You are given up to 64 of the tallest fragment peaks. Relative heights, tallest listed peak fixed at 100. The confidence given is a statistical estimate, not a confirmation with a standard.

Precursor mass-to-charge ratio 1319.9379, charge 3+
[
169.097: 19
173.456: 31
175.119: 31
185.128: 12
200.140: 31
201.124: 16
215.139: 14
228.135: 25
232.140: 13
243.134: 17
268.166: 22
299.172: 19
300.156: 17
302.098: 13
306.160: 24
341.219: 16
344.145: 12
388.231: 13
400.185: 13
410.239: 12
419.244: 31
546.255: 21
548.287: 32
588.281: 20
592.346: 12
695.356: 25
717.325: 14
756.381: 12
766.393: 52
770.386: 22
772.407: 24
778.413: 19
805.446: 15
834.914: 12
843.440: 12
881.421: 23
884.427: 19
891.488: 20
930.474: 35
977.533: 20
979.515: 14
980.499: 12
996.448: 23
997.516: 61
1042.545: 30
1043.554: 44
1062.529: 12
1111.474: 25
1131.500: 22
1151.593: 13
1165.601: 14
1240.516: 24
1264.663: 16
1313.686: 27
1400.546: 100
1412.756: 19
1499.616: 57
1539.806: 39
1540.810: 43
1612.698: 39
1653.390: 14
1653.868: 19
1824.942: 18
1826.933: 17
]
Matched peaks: none
Call: not identified
Measured neutral mass: 3956.792 Da

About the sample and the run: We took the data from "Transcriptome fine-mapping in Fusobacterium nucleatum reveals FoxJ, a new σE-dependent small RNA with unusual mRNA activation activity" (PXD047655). Sample from Fusobacterium nucleatum subsp. nucleatum ATCC 23726. The sample: strain: ATCC 23726; material: cells; genome: NZ_CP028109.1. Digest: trypsin. Fragment spectra were generated by HCD and measured on Orbitrap Fusion.